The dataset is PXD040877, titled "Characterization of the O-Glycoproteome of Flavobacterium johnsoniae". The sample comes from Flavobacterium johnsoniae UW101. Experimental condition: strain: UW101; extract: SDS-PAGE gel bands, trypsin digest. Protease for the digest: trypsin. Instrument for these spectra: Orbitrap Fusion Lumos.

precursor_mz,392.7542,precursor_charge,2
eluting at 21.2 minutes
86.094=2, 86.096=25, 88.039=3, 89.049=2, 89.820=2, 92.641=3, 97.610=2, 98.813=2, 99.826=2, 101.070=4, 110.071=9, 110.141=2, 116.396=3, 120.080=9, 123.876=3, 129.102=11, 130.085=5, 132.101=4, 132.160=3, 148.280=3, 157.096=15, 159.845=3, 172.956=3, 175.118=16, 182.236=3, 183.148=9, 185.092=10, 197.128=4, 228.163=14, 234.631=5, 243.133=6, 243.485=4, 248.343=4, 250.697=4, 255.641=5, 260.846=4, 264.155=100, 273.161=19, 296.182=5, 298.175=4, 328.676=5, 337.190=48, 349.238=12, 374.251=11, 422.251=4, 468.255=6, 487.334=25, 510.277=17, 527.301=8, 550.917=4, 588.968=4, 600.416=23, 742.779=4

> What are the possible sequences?
SPLLAKR [98%]

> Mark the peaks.
86.096 immonium L/I; 157.096 a2; 175.118 y1; 185.092 b2; 298.175 b3; 349.238 y6(2+); 374.251 y3; 487.334 y4; 600.416 y5

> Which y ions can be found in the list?
y1, y3, y4, y5 and y6.